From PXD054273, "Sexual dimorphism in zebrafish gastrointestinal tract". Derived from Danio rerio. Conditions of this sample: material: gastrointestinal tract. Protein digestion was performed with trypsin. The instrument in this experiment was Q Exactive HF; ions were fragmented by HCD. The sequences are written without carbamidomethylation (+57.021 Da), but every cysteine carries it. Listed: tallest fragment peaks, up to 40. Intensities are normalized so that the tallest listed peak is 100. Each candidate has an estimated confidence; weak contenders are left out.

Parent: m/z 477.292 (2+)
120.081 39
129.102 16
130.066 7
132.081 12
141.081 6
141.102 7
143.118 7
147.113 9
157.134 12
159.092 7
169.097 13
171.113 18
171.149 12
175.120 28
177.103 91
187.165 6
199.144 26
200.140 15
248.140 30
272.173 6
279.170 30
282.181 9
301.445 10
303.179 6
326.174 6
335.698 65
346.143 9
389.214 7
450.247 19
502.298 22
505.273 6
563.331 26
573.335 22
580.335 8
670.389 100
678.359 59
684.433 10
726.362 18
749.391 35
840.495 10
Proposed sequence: LGLPALVDR
Probability correct: 99%
Cleavages seen: 7 of 8 | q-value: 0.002 | Protein: Sucrase-isomaltase, intestinal (si, A0AC58HWA7) | Neutral mass: 952.569 Da | Peptide ends: one end was not made by the enzyme
Annotated peaks:
m/z 143.118: a2+
m/z 171.113: b2+
m/z 175.120: y1+
m/z 282.181: LPA internal
m/z 335.698: y6++
m/z 389.214: y3+
m/z 502.298: y4+
m/z 573.335: y5+
m/z 670.389: y6+
m/z 840.495: y8+